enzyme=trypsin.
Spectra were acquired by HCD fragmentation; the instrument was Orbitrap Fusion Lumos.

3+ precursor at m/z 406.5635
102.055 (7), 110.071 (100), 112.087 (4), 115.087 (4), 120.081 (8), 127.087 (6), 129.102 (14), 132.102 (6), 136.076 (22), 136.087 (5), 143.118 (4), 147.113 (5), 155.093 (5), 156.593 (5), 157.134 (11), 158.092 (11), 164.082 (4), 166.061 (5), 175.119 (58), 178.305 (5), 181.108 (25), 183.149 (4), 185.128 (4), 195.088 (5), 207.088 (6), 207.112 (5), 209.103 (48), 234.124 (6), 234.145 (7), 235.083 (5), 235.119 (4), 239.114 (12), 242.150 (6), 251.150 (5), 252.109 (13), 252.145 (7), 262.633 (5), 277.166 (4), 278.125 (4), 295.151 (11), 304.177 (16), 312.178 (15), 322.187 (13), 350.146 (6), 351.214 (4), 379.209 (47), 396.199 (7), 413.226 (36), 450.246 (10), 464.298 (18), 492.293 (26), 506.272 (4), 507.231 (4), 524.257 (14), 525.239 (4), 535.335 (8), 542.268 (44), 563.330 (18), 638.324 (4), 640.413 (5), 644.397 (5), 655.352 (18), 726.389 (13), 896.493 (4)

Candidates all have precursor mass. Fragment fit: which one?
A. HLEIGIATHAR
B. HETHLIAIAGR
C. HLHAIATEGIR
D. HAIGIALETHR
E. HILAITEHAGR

HAIGIALETHR, listed as D. Match counts for b and y ions: 2 for A, 1 for B, 3 for C, 13 for D and 2 for E.

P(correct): 99%
Explained peaks:
  102.055 Imm-E
  110.071 Imm-H
  112.087 Imm-R-NH3
  156.593 y(2)²⁺
  157.134 int AI-CO
  158.092 y(1)-NH3
  175.119 y(1)
  181.108 a(2)
  185.128 int AI
  209.103 b(2)
  239.114 int TH
  242.150 int AIG
  262.633 y(4)-H2O²⁺
  295.151 y(2)-NH3
  304.177 b(3)-H2O
  312.178 y(2)
  322.187 b(3)
  351.214 a(4)
  379.209 b(4)
  396.199 y(3)-NH3
  413.226 y(3)
  464.298 a(5)
  492.293 b(5)
  524.257 y(4)-H2O
  525.239 y(4)-NH3
  535.335 a(6)
  542.268 y(4)
  563.330 b(6)
  638.324 y(5)-NH3
  655.352 y(5)
  726.389 y(6)
  896.493 y(8)